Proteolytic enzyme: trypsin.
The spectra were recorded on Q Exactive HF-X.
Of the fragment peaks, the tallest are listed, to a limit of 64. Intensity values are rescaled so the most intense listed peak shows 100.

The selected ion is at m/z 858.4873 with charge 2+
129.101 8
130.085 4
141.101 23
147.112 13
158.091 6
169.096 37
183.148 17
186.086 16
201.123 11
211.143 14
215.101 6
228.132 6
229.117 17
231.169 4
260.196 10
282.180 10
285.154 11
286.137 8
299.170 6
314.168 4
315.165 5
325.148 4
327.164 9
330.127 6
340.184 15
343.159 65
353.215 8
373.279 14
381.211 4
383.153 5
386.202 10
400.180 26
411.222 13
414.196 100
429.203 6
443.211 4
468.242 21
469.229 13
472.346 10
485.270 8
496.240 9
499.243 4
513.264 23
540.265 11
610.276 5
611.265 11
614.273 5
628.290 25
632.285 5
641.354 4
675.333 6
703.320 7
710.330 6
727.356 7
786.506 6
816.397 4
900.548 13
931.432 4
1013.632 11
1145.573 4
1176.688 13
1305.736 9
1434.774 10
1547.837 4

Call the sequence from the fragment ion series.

The uncharged mass of the precursor at m/z 858.4873 (2+) is 1714.960 Da.

y series, C-terminal end first, starting from the mass of water plus a proton (19.018):
y1 147.112: +128.094 = K
y2 260.196: +113.084 = L/I
y3 373.279: +113.083 = L/I
y4 472.346: +99.067 = V
y ion 786.506: +314.160 = a gap that could be K + W
y ion 900.548: +114.042 = N
y ion 1013.632: +113.084 = L/I
y ion 1176.688: +163.056 = Y
y ion 1305.736: +129.048 = E
y ion 1434.774: +129.038 = E
From the final y ion to the full peptide (MH+): 281.19 = a stretch that the mass alone does not identify

Starting from a proton (1.007), the b series reads from the N-terminus:
b2 169.096: +168.089 = a gap that could be A + P
b3 282.180: +113.084 = L/I
b4 411.222: +129.042 = E
b5 540.265: +129.043 = E
b6 703.320: +163.055 = Y

That gives [168.089]LEEYLN[314.160]VLLK; these steps do not settle the rest. Mass does not tell L from I, so L stands for either.

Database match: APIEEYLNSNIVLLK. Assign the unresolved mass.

- AP: calculated 168.090, observed 168.089
- SNI: calculated 314.159, observed 314.160
Whole peptide: calculated 1714.951 Da, measured 1714.960.

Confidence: 0.90
Peak identities: b2 = 169.096, a2 = 141.101, PIE internal = 340.184, y3 = 373.279, PIEE internal = 469.229, y10 = 1176.688, y8 = 900.548, y1 = 147.112, b4 = 411.222, b5 = 540.265, y9 = 1013.632, b3 = 282.180, y2 = 260.196, y12 = 1434.774, y4 = 472.346, y11 = 1305.736, y1-H2O = 129.101, b6 = 703.320, y7 = 786.506, a6 = 675.333, PIEEY internal = 632.285, LNS internal = 315.165, y1-NH3 = 130.085